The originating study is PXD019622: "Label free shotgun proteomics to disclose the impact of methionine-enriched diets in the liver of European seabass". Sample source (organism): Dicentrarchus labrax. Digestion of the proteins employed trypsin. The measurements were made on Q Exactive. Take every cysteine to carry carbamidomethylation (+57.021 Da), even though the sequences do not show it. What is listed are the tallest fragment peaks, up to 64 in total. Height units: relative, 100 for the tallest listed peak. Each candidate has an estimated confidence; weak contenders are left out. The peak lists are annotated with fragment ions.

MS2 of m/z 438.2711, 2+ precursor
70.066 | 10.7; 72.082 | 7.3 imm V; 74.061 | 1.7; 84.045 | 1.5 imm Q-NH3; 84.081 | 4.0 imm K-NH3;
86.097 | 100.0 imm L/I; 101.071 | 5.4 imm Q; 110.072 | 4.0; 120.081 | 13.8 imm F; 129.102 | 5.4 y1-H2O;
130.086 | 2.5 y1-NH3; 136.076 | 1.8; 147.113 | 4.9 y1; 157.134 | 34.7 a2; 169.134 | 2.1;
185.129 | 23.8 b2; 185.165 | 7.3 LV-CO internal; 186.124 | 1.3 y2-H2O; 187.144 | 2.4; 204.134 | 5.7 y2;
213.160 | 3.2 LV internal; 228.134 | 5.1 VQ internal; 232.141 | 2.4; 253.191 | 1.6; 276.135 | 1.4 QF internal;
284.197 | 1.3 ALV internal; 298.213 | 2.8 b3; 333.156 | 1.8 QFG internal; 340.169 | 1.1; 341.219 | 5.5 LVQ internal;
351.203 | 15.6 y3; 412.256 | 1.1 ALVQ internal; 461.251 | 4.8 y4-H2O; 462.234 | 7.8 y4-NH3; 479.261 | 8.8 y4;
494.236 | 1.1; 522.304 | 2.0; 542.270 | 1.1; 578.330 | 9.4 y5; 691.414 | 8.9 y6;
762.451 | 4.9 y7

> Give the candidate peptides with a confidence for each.
LALVQFGK (confidence 0.99)

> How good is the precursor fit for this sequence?
Theory gives m/z 438.2711; the error is then 0.0 ppm.

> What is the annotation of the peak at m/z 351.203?
That peak, m/z 351.203, is y3: the last 3 residues (FGK), charge 1+.